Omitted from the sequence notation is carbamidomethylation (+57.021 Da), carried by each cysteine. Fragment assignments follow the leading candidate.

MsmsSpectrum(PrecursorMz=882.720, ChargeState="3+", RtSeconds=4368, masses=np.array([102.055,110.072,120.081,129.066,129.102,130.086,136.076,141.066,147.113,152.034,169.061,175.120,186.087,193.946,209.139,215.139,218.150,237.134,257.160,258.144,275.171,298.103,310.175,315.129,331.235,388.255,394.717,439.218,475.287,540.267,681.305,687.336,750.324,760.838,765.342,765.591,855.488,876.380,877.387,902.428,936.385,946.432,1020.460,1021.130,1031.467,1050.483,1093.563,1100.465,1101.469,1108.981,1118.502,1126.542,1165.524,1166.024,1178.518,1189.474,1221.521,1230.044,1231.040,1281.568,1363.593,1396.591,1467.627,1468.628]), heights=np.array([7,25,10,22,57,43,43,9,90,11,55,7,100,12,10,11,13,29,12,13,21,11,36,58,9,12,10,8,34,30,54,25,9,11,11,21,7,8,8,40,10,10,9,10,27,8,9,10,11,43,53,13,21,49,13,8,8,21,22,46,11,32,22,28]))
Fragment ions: 102.055 (immonium E), 120.081 (immonium F), 129.102 (y1-H2O), 130.086 (y1-NH3), 136.076 (immonium Y), 147.113 (y1), 310.175 (y2), 439.218 (y3), 540.267 (y4), 687.336 (y5), 902.428 (y7), 1031.467 (y8), 1101.469 (y9-NH3), 1118.502 (y9), 1281.568 (y10), 1396.591 (y11), 1467.627 (y12), 1468.628 (y12 isotope)
Peptide: SFIDKGQ[Deamidated]ELCADYSENTFTEYK
Reliability: 0.90
Next best: SFIDKGQELCADYSENTFTEYK with an M+1 precursor (0.10)
Either deamidation, or the instrument picked a heavier isotope.
Modifications: deamidation on Q7
Molecular formula: C116H168N26O43S
Share of listed intensity explained: 41%
Cleavages seen: 11 of 21
Protein's organism: Homo sapiens
Observed mass: 2645.138 Da
Order taken from the database: S1-C10, N16-T17

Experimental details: Sample: Homo sapiens. Peptides were fragmented with HCD.